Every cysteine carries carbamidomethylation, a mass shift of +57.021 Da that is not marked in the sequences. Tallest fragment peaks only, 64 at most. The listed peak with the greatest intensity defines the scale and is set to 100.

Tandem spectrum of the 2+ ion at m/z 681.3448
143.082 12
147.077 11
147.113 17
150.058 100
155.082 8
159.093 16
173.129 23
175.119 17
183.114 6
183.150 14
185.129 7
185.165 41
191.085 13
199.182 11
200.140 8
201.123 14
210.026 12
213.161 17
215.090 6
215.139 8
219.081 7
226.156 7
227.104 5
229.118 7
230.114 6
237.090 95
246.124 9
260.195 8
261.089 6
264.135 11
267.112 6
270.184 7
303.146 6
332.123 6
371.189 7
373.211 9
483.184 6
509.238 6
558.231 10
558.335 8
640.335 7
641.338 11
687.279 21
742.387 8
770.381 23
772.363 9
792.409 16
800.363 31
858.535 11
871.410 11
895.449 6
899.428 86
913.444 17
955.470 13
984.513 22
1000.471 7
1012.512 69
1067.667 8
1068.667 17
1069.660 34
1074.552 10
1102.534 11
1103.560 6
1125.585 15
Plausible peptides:
#1 VLGFSHEEIISM, confident
Mods: none; Molecular formula: C61H96N14O19S; Theoretical neutral mass: 1360.6697 Da; Intensity explained: 52%; Cleavages seen: 8 of 11; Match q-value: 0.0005; Observed mass: 1360.675 Da; Specificity: one end was not made by the enzyme
Ion assignments: 150.06 -> y1; 173.13 -> int. IS-CO; 183.11 -> int. IS-H2O; 185.17 -> a2; 201.12 -> int. IS; 213.16 -> b2; 219.08 -> y2-H2O; 237.09 -> y2; 270.18 -> b3; 483.18 -> int. SHEE; 509.24 -> int. HEEI; 641.34 -> b6; 742.39 -> a7; 770.38 -> b7; 899.43 -> b8; 984.51 -> a9; 1012.51 -> b9; 1125.59 -> b10

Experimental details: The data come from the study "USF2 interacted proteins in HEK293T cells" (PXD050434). The sample material stems from Homo sapiens. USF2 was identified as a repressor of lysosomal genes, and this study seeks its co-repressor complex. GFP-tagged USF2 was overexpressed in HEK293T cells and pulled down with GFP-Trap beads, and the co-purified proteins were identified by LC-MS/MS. Sample details: strain: HEK293T; material: cells; genotype: overexpression of GFP-USF2; treatment: GFP-Trap pull-down (bait GFP-USF2); extract: GFP-Trap eluate. Proteins were proteolysed with trypsin. Setup: Orbitrap Exploris 240, HCD.